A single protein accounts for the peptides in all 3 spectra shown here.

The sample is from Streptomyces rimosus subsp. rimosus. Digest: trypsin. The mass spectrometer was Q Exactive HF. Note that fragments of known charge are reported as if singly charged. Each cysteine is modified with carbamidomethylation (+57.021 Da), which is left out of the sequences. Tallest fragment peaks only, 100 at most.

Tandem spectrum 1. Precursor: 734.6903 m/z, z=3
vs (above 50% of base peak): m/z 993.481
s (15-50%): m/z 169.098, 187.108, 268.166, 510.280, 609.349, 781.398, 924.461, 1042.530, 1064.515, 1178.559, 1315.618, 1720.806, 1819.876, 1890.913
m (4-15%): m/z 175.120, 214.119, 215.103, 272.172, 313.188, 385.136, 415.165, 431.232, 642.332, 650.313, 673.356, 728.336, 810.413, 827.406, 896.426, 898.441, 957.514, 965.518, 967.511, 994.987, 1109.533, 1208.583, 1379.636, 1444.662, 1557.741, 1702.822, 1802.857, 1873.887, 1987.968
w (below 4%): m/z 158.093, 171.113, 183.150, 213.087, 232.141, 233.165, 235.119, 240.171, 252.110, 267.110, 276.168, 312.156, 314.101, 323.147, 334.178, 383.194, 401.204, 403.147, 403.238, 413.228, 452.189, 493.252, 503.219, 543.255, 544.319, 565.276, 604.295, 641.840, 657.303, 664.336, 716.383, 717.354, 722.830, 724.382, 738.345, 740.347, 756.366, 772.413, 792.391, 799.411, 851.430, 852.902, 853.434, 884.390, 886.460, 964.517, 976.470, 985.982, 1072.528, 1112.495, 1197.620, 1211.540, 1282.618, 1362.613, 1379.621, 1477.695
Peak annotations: 175.12 (y1 +R), 276.17 (y2 +T), 413.23 (y3 +H), 510.28 (y4 +P), 609.35 (y5 +V), 724.38 (y6 +D), 781.40 (y7 +G), 896.43 (y8 +D), 993.48 (y9 +P), 1064.52 (y10 +A), 1178.56 (y11 +N), 1315.62 (y12 +H), 1444.66 (y13 +E), 722.83 (y13++), 1557.74 (y14 +L), 1720.81 (y15 +Y), 1819.88 (y16 +V), 1890.91 (y17 +A), 1987.97 (y18 +P), 215.10 (b2 +DV), 312.16 (b3 +P), 383.19 (b4 +A), 158.09 (y1-NH3), 493.25 (y4-NH3), 1802.86 (y16-NH3), 1873.89 (y17-NH3), 985.98 (y18-NH3++), 187.11 (a2), 169.10 (internal-PA), 171.11 (internal-AV), 213.09 (internal-PD), 235.12 (internal-PH), 252.11 (internal-HN), 267.11 (internal-EH), 268.17 (internal-VPA), 323.15 (internal-HNA), 334.18 (internal-AVY), 385.14 (internal-PDGD), 431.23 (internal-PAVY), 452.19 (internal-EHNA), 543.26 (internal-YLEH), 673.36 (internal-PAVYLE)
Shortlist:
#1 DVPAVYLEHNAPDGDVPHTR, 0.99

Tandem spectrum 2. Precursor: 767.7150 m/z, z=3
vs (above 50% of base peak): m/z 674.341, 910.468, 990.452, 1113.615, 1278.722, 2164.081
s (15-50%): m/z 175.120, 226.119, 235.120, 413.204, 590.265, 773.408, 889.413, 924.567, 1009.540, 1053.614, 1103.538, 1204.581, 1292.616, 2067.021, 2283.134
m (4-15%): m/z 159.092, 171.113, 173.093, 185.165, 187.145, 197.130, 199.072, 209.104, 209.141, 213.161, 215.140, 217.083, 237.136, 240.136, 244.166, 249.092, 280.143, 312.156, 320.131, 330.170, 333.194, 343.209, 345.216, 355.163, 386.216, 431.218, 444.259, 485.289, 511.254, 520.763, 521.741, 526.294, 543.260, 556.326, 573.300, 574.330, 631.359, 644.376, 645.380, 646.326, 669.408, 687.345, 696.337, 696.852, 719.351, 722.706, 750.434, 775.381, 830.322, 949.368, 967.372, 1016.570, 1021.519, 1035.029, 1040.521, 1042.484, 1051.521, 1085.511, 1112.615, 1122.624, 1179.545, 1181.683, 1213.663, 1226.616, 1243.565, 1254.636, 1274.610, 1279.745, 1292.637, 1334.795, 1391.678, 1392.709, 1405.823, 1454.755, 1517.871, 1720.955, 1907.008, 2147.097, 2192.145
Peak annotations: 175.12 (y1 +R), 573.30 (y4 +HFN), 674.34 (y5 +T), 773.41 (y6 +V), 910.47 (y7 +H), 1009.54 (y8 +V), 1122.62 (y9 +L), 1720.96 (y14), 1907.01 (y16 +AD), 2067.02 (y17 +C), 2164.08 (y18 +P), 235.12 (b2 +HP), 967.37 (b8), 590.27 (b10++ +LV), 1292.62 (b11 +L), 1391.68 (b12 +V), 696.34 (b12++), 949.37 (b8-H2O), 1274.61 (b11-H2O), 687.35 (b12-H2O++)
Shortlist:
#1 HPCADRDDLVLVHVTHFNR, 0.99

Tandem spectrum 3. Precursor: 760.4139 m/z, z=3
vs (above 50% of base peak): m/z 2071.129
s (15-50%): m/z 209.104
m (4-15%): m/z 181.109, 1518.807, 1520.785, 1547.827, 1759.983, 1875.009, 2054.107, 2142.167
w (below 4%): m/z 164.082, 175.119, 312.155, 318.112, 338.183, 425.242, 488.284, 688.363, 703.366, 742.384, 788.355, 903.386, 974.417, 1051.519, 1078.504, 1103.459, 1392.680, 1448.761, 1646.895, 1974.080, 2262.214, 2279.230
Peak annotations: 175.12 (y1 +R), 488.28 (y4 +LAE), 688.36 (y6 +AE), 1051.52 (y9 +PHE), 1448.76 (y12 +LQR), 1547.83 (y13 +V), 1646.90 (y14 +V), 1759.98 (y15 +L), 1875.01 (y16 +D), 1974.08 (y17 +V), 2071.13 (y18 +P), 2142.17 (y19 +A), 209.10 (b2 +HA), 2054.11 (y18-NH3), 181.11 (a2), 2279.23 (prec), 312.16 (internal-PVD), 425.24 (internal-PVDL)
Shortlist:
#1 HAPVDLVVLQRPHEAELAER, 0.99

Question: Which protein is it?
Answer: D-inositol 3-phosphate glycosyltransferase (SRIMR7_08435, A0ABY3Z0Y8).

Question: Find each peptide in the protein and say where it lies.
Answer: HAPVDLVVLQRPHEAELAER (58-77), DVPAVYLEHNAPDGDVPHTR (87-106), HPCADRDDLVLVHVTHFNR (107-125).

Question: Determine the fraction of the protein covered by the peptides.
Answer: Out of 321 residues, 59; that is 18%.